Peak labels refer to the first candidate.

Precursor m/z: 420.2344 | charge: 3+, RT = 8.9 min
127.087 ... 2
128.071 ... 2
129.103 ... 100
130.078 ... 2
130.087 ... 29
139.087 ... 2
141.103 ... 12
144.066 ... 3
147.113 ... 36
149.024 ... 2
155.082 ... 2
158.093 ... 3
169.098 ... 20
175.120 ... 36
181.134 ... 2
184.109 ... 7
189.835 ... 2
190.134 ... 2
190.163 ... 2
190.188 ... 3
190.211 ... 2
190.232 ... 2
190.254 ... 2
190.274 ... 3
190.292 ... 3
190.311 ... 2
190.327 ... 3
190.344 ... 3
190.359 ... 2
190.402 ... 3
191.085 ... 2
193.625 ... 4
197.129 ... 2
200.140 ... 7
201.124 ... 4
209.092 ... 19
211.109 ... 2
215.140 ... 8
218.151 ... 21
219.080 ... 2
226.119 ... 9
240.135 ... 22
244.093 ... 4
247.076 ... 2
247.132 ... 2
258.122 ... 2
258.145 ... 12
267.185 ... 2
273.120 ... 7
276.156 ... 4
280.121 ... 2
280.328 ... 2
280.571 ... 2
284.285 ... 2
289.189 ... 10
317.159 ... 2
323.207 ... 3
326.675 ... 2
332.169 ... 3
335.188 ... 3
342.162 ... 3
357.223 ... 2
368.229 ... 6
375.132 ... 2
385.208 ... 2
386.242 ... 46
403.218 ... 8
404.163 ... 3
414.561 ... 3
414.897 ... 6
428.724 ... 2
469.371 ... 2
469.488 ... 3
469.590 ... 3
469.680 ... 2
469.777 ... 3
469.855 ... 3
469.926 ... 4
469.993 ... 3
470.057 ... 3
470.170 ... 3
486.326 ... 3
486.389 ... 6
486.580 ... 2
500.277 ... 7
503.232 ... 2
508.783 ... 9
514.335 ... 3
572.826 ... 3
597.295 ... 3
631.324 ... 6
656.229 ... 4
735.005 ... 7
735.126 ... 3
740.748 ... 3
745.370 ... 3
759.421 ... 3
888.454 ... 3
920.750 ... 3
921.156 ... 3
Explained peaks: 147.11 y1 +K; 218.15 y2 +A; 289.19 y3 +A; 386.24 y4 +P; 193.63 y4^2; 514.34 y5 +K; 759.42 y7 +NM; 508.78 y9^2 +KE; 572.83 y10^2 +K; 745.37 b6; 129.10 y1-18; 130.09 y1-17; 200.14 y2-18; 201.12 y2-17; 368.23 y4-18; 226.12 b2-17; 597.30 b5-17; 428.72 b7-17^2; 414.56 p-17^3; 240.14 int PAA; 375.13 int ENM; 503.23 int KENM
Likeliest peptide: NKKENMKPAAK
Chance of being right: 0.90
Mods: none; Formula: C53H95N17O16S; Calculated mass: 1257.6863 Da; Bonds covered: 8 of 10; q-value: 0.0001; Taxon: Homo sapiens; Observed mass: 1257.681 Da; Stretches of unproven order: K3-E4, N5-M6

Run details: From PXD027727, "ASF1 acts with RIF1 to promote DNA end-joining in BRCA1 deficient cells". Organism: Homo sapiens. Tandem affinity purification-mass spectrometry was used to find proteins bound to RIF1, a DNA end-joining factor acting downstream of 53BP1. SFB-tagged endogenous RIF1 (CRISPR knock-in) was purified from soluble and chromatin fractions of 293T cells. Reverse purifications used overexpressed SFB-tagged ASF1A or ASF1B. Digest: trypsin. Precursors were fragmented using HCD; instrument: Q Exactive HF.